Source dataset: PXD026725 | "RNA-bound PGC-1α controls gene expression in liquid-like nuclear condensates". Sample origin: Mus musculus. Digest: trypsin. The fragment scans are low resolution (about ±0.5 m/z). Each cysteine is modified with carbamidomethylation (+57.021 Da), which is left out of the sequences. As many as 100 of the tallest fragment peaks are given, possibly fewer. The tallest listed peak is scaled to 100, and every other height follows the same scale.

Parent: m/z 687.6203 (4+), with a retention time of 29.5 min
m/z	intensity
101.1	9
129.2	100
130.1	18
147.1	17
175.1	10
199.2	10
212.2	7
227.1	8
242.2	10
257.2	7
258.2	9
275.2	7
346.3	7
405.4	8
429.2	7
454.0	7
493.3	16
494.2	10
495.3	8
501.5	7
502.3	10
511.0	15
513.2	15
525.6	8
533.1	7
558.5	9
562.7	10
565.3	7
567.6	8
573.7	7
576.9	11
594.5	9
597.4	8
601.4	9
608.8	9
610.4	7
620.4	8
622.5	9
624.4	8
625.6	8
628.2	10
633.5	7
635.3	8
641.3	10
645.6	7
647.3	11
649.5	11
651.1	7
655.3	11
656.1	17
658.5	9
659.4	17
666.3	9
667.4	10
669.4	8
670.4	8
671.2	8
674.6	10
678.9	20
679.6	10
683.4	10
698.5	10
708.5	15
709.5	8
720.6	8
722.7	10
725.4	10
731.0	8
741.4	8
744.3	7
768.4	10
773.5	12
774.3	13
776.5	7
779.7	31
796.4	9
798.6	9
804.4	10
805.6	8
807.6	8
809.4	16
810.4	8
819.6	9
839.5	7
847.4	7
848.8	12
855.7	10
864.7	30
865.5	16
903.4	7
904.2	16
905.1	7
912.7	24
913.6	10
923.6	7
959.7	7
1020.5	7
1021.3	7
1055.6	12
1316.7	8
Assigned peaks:
- 129.2: y1-H2O
- 147.1: y1
- 257.2: y2-H2O
- 258.2: y2-NH3
- 275.2: y2
- 346.3: y3
- 405.4: y7^2
- 493.3: y4
- 610.4: a6
- 620.4: b6-H2O
- 647.3: b18^3
- 683.4: p-H2O^4
- 708.5: y6 or y13-H2O^2
- 725.4: b7
- 779.7: y21^3
- 796.4: b8
- 798.6: b15-H2O^2
- 807.6: b15^2
- 809.4: y7
- 810.4: y7 13C
- 864.7: b16^2
- 912.7: y16^2
- 923.6: y8
Best hit: LGIKPESAQPHRPTTNPNTSKFAQK (very high)
Modified residues: none | Elemental formula: C120H195N37O37 | Intensity explained: 34% | Cleavages seen: 12 of 24 | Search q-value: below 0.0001 | Residues the ladder does not order: L1-K4, P5-S7, P10-T15, T19-K21